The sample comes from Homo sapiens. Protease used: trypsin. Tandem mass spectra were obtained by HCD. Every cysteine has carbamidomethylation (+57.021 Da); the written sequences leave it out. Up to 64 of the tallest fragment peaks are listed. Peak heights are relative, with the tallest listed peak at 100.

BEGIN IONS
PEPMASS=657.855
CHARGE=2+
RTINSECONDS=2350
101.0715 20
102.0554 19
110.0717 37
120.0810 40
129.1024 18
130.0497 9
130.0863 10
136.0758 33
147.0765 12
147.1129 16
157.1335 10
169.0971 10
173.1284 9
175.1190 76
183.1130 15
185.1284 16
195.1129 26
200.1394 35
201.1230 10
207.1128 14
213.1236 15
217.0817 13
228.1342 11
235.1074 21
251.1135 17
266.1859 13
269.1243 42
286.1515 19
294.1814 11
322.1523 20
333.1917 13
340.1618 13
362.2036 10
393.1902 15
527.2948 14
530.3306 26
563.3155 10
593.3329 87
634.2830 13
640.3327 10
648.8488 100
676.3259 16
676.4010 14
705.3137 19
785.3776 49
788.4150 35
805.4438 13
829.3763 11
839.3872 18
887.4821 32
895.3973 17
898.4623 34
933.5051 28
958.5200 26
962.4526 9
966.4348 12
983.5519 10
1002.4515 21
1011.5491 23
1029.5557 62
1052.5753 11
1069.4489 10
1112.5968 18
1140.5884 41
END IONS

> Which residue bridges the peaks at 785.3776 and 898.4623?
The interval measures 113.0847 and matches leucine or isoleucine (L/I), residue mass 113.0841.

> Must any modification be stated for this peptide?
No.

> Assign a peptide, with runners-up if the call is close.
ERAAVEELLER (confidence 0.99)

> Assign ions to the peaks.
[(102.0554, "a1"), (175.1190, "y1"), (269.1243, "b2-NH3"), (286.1515, "b2"), (340.1618, "b3-NH3"), (393.1902, "b7^2"), (527.2948, "b5"), (530.3306, "y4"), (593.3329, "y10^2"), (648.8488, "precursor-H2O^2"), (785.3776, "b7"), (788.4150, "y6"), (887.4821, "y7"), (898.4623, "b8"), (958.5200, "y8"), (983.5519, "a9"), (1011.5491, "b9"), (1029.5557, "y9"), (1112.5968, "a10"), (1140.5884, "b10")]

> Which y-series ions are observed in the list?
y1, y4, y6, y7, y8, y9 and y10.

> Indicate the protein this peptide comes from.
Tubulin-specific chaperone C (TBCC, Q15814), residues 67 to 77.

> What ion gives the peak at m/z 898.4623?
The identity of the m/z 898.4623 peak is b8: the first 8 residues (ERAAVEEL), charge 1+.